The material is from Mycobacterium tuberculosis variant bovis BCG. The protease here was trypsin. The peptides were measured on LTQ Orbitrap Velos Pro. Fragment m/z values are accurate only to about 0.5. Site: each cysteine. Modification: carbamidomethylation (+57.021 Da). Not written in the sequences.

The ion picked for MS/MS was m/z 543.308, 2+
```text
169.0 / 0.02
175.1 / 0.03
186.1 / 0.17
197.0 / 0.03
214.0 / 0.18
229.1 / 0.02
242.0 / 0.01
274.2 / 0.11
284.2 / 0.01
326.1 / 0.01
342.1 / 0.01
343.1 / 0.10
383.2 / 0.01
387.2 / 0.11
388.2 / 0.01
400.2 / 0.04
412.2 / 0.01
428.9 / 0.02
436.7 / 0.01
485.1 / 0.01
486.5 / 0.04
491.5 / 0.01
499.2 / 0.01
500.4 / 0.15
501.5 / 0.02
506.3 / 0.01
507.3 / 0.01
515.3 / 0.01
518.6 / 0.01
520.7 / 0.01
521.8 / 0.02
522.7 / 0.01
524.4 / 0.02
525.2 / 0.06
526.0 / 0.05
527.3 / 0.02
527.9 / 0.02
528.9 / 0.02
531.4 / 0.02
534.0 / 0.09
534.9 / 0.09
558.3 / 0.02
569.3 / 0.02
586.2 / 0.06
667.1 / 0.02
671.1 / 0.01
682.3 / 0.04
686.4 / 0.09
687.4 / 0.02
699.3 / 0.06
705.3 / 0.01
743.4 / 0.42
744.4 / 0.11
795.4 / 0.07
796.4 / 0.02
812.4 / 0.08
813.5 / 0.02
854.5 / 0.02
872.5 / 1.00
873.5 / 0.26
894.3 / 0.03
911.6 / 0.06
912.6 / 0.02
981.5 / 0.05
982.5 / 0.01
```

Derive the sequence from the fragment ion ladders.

The precursor at m/z 543.308, charge 2+, has a neutral mass of 1084.601 Da.

We read the y series from the C-terminus, starting from water plus a proton (19.018):
y1 175.1: +156.1 = R
y2 274.2: +99.1 = V
y3 387.2: +113.0 = L/I
y4 500.4: +113.2 = L/I
y5 686.4: +186.0 = W
y6 743.4: +57.0 = G
y7 872.5: +129.1 = E
Delta mass, final y ion to intact peptide (MH+): 213.1 = perhaps G + R, or N + V (order unknown)

Take a proton (1.007) as the start and read the b series from the N-terminus:
b2 214.0: +213.0 = perhaps G + R, or N + V (order unknown)
b3 343.1: +129.1 = E
b4 400.2: +57.1 = G
b5 586.2: +186.0 = W
b6 699.3: +113.1 = L/I
b7 812.4: +113.1 = L/I
b8 911.6: +99.2 = V
MH+ less water exceeds the last b ion by 156.0, corresponding to R

Together the steps give {213.0}EGWLLVR, with each open stretch written as its mass. L is written for L/I.

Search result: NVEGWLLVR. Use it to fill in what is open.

- NV: calculated 213.111, observed 213.0
Total: 1084.603 Da calculated, 1084.601 Da from the precursor.

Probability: 0.99
Ions assigned: {"175.1": "y1+", "186.1": "a2+", "197.0": "b2-NH3+", "214.0": "b2+", "274.2": "y2+", "343.1": "b3+", "387.2": "y3+", "388.2": "y3+ isotope", "400.2": "b4+", "486.5": "y8++", "500.4": "y4+", "501.5": "y4+ isotope", "534.0": "precursor-H2O++", "569.3": "b5-NH3+", "586.2": "b5+", "682.3": "b6-NH3+", "686.4": "y5+", "687.4": "y5+ isotope", "699.3": "b6+", "743.4": "y6+", "744.4": "y6+ isotope", "795.4": "b7-NH3+", "796.4": "b7-NH3+ isotope", "812.4": "b7+", "813.5": "b7+ isotope", "872.5": "y7+", "873.5": "y7+ isotope", "911.6": "b8+", "912.6": "b8+ isotope"}